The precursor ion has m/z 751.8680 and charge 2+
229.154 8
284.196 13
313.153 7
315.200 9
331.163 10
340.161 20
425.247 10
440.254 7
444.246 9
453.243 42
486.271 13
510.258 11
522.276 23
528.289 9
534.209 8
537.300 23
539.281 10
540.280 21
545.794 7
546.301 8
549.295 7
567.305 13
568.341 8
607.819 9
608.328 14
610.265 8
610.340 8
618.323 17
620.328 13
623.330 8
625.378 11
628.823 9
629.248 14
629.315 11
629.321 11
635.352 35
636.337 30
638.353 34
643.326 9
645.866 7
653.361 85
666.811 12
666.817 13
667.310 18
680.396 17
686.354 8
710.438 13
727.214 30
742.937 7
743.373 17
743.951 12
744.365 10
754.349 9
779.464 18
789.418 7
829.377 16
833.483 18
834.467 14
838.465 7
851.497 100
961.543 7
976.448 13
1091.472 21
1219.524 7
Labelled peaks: 510.258 = y4 | 829.377 = y7 | 976.448 = y8 | 1091.472 = y9 | 1219.524 = y10 | 610.265 = y10(2+) | 666.811 = y11(2+) | 284.196 = b3 | 667.310 = y11(2+) 13C
Peptide call: AVIQDFN[Deamidated]GFSFEK - moderate, 80%
Precursor neutral mass: 1501.721 Da

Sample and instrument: Species: Phocaeicola dorei CL02T00C15. Recorded for this sample: strain: CL02T00C15; medium: SAB+ broth. The protease used was trypsin. Acquisition was done on timsTOF Pro.